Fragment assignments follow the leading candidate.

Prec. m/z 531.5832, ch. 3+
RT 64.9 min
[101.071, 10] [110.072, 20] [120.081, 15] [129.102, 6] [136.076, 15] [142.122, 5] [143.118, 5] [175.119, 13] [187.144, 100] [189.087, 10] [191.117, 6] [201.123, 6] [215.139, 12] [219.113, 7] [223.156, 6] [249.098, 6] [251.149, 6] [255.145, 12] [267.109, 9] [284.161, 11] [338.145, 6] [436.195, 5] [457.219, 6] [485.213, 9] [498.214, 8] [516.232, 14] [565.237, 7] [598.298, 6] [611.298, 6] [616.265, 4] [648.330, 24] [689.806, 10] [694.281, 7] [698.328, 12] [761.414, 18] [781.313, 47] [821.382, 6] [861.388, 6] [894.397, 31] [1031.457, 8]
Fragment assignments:
  175.12 y_1+ +R
  436.20 y_3+ +C[Carbamidomethyl]T
  565.24 y_4+ +E
  694.28 y_5+ +E
  781.31 y_6+ +S
  894.40 y_7+ +L
  1031.46 y_8+ +H
  516.23 y_8++
  616.27 y_10++ +AE
  689.81 y_11++ +F
  215.14 b_2+ +TI
  187.14 a_2+
  191.12 int(FA-CO)
  201.12 int(LS)
  219.11 int(FA)
  223.16 int(HL-CO)
  249.10 int(EH-H2O)
  251.15 int(HL)
  267.11 int(EH)
  338.15 int(AEH)
  485.21 int(FAEH)
  110.07 imm. H
  120.08 imm. F
Assignment: TIFAEHLSEEC[Carbamidomethyl]TR [0.99]
Molecular formula: C67H105N19O24S
Neutral mass: 1591.728 Da
Residues whose order the peaks leave open: T1-I2, A4-E5, C11-T12
Likely co-fragmented peptide: EAYSLC[Carbamidomethyl]YR (2+), giving y_3+ 498.21, y_4+ 611.30, y_5+ 698.33, y_6+ 861.39

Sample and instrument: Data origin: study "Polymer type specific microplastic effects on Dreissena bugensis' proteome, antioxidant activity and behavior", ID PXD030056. The sample was sourced from Dreissena rostriformis bugensis. Conditions of this sample: material: digestive gland. Proteins were cut into peptides with trypsin. The instrument was Q Exactive HF-X.